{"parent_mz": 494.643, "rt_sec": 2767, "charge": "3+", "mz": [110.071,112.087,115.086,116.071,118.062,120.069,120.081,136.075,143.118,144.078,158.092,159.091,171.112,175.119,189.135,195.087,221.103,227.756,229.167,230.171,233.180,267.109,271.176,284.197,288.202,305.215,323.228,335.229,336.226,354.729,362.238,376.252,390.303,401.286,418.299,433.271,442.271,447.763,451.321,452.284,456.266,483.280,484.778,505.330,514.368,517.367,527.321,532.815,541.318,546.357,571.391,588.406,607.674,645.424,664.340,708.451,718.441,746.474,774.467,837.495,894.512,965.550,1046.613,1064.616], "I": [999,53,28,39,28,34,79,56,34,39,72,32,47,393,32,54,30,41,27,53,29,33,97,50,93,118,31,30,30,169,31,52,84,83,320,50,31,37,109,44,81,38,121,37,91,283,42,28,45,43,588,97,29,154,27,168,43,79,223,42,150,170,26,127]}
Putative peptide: (+304.21)-LVAGEHGLIIR
ID confidence: confident
Mods: a TMTpro tag on the N-terminus | Calculated mass: 1480.9050 Da | Matched intensity: 82% | Cleavages seen: 10 of 10 | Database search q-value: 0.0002 | From protein: Nardilysin (NRDC, O43847) | Protein positions: 752-762 | Organism: Homo sapiens | Measured neutral mass: 1480.907 Da | Order taken from the database: none
Assignments: {"immonium H": 110.071, "immonium R-NH3": 112.087, "int(VA-CO)": 143.118, "y1-NH3+": 158.092, "int(VA)": 171.112, "y1+": 175.119, "int(HG)": 195.087, "int(EH)": 267.109, "y2-NH3+": 271.176, "int(GLI)": 284.197, "y2+": 288.202, "whole tag": 305.215, "y6++": 354.729, "a1+": 390.303, "y3+": 401.286, "b1+": 418.299, "y8++": 447.763, "b6++": 456.266, "y9++": 483.280, "b7++": 484.778, "y4+": 514.368, "b2+": 517.367, "y10++": 532.815, "b8++": 541.318, "y5+": 571.391, "b3+": 588.406, "b4+": 645.424, "y6+": 708.451, "a5+": 746.474, "b5+": 774.467, "y7+": 837.495, "y8+": 894.512, "y9+": 965.550, "y10-H2O+": 1046.613, "y10+": 1064.616}

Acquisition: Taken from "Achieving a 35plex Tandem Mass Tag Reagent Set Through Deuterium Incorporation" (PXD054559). The sample material stems from Homo sapiens. Digested with trypsin. Ion dissociation was performed by HCD.